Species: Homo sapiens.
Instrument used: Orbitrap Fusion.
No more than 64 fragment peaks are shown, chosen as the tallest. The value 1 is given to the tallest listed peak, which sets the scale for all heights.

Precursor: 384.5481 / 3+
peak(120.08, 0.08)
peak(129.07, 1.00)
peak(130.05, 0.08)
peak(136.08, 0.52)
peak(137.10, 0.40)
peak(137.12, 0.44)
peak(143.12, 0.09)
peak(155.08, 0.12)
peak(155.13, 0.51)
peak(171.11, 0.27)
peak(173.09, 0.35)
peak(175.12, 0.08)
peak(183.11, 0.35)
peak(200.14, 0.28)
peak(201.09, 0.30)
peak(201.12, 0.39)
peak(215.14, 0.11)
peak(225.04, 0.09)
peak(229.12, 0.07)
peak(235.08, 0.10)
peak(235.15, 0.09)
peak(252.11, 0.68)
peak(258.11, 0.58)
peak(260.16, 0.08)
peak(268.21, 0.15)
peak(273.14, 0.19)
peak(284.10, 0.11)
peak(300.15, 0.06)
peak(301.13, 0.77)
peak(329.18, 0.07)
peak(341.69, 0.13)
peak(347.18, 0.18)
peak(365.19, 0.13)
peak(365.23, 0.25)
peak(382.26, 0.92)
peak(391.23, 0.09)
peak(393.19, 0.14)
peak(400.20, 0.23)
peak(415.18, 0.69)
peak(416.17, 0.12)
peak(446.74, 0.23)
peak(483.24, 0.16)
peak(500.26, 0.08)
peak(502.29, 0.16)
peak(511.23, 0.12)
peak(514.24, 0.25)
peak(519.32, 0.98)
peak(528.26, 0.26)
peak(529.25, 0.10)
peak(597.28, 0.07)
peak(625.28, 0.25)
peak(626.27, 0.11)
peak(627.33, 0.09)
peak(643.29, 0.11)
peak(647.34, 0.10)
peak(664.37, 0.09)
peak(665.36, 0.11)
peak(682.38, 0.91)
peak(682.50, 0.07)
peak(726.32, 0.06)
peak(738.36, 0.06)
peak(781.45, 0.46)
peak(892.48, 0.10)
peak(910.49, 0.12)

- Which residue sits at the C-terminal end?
  Lysine, i.e. K.

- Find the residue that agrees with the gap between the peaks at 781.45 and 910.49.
  Subtraction gives 129.04, which matches the residue mass of glutamate (E) (129.04).

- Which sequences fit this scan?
  IGAEVYHNLK(+8)
Estimated confidence: near certain, 99%
Also possible: none

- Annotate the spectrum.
  519.32 (y4); 382.26 (y3); 682.38 (y5); 415.18 (int YHN); 258.11 (int GAE); 136.08 (immonium Y); 155.13 (y1); 781.45 (y6); 137.12 (y1-H2O); 171.11 (b2); 528.26 (int YHNL); 365.23 (y3-NH3); 514.24 (int VYHN); 400.20 (int VYH); 446.74 (y7-H2O 2+); 502.29 (y4-NH3); 268.21 (y2); 365.19 (int HNL); 341.69 (y5 2+); 910.49 (y7); 665.36 (y5-NH3); 892.48 (y7-H2O); 529.25 (int EVYH); 391.23 (y6 2+); 143.12 (a2); 260.16 (y4 2+); 300.15 (int AEV)

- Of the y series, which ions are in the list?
  y1, y2, y3, y4, y5, y6 and y7.

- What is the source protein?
  Alpha-enolase (ENO1, P06733), residues 184 to 193.

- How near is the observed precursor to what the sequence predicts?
  Calculation gives m/z 384.5481, hence an error of -0.1 ppm.